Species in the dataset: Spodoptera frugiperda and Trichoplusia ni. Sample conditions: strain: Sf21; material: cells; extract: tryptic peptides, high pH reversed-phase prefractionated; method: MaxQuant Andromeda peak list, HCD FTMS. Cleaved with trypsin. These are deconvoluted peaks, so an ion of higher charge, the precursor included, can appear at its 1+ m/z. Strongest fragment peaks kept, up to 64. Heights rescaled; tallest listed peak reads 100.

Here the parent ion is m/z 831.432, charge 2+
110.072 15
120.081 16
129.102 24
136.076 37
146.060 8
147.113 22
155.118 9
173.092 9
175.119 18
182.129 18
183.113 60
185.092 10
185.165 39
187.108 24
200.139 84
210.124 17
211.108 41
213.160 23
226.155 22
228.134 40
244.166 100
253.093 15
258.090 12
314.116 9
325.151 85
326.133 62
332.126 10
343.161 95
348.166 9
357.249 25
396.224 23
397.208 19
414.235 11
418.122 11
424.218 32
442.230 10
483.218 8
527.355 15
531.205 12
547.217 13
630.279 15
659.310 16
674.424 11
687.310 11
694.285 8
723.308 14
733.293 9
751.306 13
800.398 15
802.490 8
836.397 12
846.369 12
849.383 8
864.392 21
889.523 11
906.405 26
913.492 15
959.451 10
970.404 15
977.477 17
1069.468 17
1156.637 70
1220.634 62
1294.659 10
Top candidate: QVDVPSM[Oxidation]SGAFGILPK
Estimated confidence: very strong
Mods: oxidation on M7
Matched intensity: 59%
Taxon: Spodoptera frugiperda
Measured neutral mass: 1660.849 Da
Residues whose order the peaks leave open: Q1-V2, P5-M7, G9-A10, G12-I13
Labelled peaks:
imm. F	120.081
y1-H2O	129.102
y1	147.113
internal-PS	185.092
a2	200.139
b2-H2O	210.124
b2-NH3	211.108
y2-H2O	226.155
b2	228.134
y2	244.166
internal-PSM[Oxidation]-H2O	314.116
b3-H2O	325.151
b3-NH3	326.133
internal-PSM[Oxidation]	332.126
b3	343.161
y3	357.249
a4	414.235
b4-H2O	424.218
b4	442.230
y5	527.355
internal-PSM[Oxidation]SGA	547.217
y6	674.424
y8	802.490
y9	889.523
y12-CH4SO	1156.637
y12	1220.634